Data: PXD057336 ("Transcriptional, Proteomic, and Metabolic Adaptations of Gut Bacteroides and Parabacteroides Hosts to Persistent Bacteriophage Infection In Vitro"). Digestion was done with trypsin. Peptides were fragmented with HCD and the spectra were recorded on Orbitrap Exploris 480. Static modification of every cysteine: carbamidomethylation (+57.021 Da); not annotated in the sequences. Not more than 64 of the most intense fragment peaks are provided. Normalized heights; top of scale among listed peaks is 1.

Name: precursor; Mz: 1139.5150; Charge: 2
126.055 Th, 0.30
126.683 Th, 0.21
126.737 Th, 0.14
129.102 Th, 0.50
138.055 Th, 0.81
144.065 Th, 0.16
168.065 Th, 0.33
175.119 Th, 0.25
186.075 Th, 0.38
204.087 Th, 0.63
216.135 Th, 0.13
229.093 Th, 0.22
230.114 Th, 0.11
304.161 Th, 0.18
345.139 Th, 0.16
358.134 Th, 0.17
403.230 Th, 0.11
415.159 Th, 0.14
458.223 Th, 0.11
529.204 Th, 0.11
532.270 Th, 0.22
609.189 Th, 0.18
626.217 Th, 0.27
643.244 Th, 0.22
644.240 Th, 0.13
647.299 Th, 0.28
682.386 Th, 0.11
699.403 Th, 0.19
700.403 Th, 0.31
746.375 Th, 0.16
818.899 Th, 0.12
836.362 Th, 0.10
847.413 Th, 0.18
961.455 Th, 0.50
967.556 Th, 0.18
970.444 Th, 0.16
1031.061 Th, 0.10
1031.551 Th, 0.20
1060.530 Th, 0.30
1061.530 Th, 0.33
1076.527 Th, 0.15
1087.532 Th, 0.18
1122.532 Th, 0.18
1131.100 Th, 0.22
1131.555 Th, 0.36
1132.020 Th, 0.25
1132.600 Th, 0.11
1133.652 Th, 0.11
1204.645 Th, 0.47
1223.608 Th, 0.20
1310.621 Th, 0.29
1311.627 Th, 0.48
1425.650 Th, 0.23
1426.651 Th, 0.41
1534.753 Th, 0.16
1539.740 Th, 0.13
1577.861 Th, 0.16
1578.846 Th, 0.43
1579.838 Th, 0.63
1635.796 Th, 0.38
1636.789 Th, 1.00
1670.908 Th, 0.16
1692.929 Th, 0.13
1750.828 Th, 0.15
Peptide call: NNEGNNPLDSYVNTVDEVER
Chance of being right: 0.99
Calculated mass: 2277.0145 Da | Precursor error: +0.4 ppm | Matched intensity: 30% | Bonds covered: 17 of 19 | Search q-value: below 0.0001 | Observed mass: 2277.015 Da
Explained peaks: 175.12 [y1]; 229.09 [b2]; 304.16 [y2]; 358.13 [b3]; 403.23 [y3]; 415.16 [b4]; 529.20 [b5]; 532.27 [y4]; 626.22 [b6-NH3]; 643.24 [b6]; 647.30 [y5]; 746.38 [y6]; 836.36 [b8-NH3]; 847.41 [y7]; 961.46 [y8]; 1060.53 [y9]; 1061.53 [y9 13C]; 1223.61 [y10]; 1310.62 [y11]; 1425.65 [y12]; 1635.80 [y14]